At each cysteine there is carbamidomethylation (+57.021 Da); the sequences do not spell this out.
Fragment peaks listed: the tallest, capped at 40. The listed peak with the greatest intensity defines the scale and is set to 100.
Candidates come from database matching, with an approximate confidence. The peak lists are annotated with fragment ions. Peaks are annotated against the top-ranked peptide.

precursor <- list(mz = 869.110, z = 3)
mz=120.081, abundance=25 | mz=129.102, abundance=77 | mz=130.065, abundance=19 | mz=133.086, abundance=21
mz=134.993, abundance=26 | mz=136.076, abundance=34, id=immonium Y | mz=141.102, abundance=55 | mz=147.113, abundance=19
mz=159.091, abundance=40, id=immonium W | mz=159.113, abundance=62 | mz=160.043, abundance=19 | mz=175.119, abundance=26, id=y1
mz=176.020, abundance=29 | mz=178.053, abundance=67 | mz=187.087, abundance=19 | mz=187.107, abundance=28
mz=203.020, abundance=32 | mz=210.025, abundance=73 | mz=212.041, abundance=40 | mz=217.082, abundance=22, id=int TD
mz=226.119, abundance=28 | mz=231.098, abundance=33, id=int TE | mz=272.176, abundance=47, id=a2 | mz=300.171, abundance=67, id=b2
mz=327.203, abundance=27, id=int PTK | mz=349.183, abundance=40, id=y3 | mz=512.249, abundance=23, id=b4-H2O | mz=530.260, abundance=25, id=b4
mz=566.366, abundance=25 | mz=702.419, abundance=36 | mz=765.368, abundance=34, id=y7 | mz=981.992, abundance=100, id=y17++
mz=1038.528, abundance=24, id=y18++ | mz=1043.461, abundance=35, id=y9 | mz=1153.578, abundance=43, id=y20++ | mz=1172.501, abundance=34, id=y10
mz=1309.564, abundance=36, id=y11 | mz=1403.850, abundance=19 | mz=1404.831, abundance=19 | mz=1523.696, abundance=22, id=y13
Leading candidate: LWTEIPTKITIHEYDSITDSSR - 90%
Chemical formula: C116H181N29O39
From protein: Inositol 1,4,5-trisphosphate-gated calcium channel ITPR2 (Itpr2, Q9Z329)
Residues: 803-824
Taxon: Mus musculus
Precursor neutral mass: 2604.308 Da
Order not shown by the fragments: L1-W2, T3-E4, P6-I9, T10-I11, Y14-D15, S16-D19

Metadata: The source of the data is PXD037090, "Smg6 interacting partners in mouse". Biological source: Mus musculus. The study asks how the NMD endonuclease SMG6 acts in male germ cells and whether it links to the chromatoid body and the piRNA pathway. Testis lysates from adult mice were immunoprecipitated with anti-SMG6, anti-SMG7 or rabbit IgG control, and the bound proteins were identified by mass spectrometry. Digest: trypsin. Measured on LTQ Orbitrap Elite (HCD).